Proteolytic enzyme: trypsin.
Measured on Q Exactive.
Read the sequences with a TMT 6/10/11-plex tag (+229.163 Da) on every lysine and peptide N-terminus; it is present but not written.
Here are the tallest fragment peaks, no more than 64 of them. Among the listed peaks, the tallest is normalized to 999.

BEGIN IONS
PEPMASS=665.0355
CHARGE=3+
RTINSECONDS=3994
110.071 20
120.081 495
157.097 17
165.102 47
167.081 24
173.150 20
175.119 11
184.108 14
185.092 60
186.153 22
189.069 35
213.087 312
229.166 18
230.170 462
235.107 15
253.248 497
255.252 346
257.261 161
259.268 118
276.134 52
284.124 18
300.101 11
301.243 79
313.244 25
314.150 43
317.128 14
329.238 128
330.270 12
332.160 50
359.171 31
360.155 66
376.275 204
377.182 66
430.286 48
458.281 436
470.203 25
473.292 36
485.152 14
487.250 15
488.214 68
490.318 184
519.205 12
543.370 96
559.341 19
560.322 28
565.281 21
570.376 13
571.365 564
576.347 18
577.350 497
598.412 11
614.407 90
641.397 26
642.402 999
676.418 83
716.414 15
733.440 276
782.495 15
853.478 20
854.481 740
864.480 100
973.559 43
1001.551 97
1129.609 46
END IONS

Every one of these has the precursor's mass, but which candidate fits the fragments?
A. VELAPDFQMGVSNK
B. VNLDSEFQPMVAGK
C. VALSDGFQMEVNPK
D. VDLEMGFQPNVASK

A, peptide VELAPDFQMGVSNK.

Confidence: confident, 99%
Peaks accounted for: 642.402 = b4 | 854.481 = b6 | 571.365 = b3 | 577.350 = y3 | 120.081 = immonium F | 230.170 = intact tag | 458.281 = b2 | 213.087 = PD internal | 733.440 = y5 | 376.275 = y1 | 490.318 = y2 | 329.238 = b1 | 864.480 = y6 | 1001.551 = b7 | 543.370 = a3 | 614.407 = a4 | 676.418 = y4 | 301.243 = a1 | 488.214 = PDFQ internal | 360.155 = PDF internal | 185.092 = PD-CO internal | 276.134 = FQ internal | 430.286 = a2 | 1129.609 = b8 | 973.559 = a7 | 473.292 = y2-NH3 | 189.069 = MG internal | 560.322 = y3-NH3 | 559.341 = y3-H2O | 284.124 = APD internal | 157.097 = GV internal | 716.414 = y5-NH3 | 317.128 = QMG internal